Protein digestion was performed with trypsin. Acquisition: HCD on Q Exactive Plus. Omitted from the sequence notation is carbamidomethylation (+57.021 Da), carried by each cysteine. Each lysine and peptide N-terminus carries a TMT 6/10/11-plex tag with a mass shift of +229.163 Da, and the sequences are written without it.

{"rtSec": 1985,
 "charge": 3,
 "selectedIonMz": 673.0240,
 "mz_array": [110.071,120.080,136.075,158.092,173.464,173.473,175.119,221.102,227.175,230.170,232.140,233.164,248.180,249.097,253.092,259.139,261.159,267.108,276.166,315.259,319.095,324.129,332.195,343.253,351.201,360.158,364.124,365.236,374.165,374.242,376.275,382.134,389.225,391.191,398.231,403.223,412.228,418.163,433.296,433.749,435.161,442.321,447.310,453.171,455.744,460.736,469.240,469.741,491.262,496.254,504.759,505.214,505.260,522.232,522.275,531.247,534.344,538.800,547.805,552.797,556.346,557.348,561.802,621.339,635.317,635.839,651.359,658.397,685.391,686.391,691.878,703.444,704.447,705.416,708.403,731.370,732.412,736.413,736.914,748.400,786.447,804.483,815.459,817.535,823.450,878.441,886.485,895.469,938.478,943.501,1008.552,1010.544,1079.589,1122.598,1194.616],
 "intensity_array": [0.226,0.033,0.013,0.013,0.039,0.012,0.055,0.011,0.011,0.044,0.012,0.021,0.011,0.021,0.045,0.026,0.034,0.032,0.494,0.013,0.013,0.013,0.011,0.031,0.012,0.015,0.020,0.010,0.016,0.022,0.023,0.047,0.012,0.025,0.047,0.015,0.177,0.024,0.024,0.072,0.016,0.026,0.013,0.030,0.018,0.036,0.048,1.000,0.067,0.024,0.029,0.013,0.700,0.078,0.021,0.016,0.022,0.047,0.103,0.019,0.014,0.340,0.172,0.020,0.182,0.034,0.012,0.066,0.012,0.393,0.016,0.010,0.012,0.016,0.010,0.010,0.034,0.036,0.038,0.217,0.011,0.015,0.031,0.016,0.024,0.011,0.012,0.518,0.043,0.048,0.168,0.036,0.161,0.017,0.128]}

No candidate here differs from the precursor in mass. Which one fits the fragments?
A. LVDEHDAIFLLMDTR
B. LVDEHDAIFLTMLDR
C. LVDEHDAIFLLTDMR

It is A, LVDEHDAIFLLMDTR.

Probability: 0.99
Matched peaks: y(1) (175.119), y(2) (276.166), y(3) (391.191), y(4) (522.232), y(5) (635.317), y(6) (748.400), y(7) (895.469), y(8) (1008.552), y(9) (1079.589), y(10) (1194.616), b(1) (343.253), b(2) (442.321), b(3) (557.348), b(4) (686.391), b(5) (823.450), b(5)^2+ (412.228), b(6) (938.478), b(6)^2+ (469.741), b(7)^2+ (505.260), b(8) (1122.598), b(8)^2+ (561.802), b(10)^2+ (691.878), y(1)-NH3 (158.092), y(2)-NH3 (259.139), y(3)-NH3 (374.165), y(6)-NH3 (731.370), y(7)-NH3 (878.441), b(5)-H2O^2+ (403.223), b(6)-H2O^2+ (460.736), b(7)-H2O^2+ (496.254), b(8)-H2O^2+ (552.797), a(1) (315.259), a(4) (658.397), internal LL (227.175), internal IF-CO (233.164), internal EH-H2O (249.097), internal HD (253.092), internal IF (261.159), internal EH (267.108), internal HDA (324.129), internal AIF (332.195), internal LMD (360.158), internal DEH-H2O (364.124), internal IFL (374.242), internal DEH (382.134), internal EHDA (453.171), immonium H (110.071), immonium F (120.080), intact tag (230.170)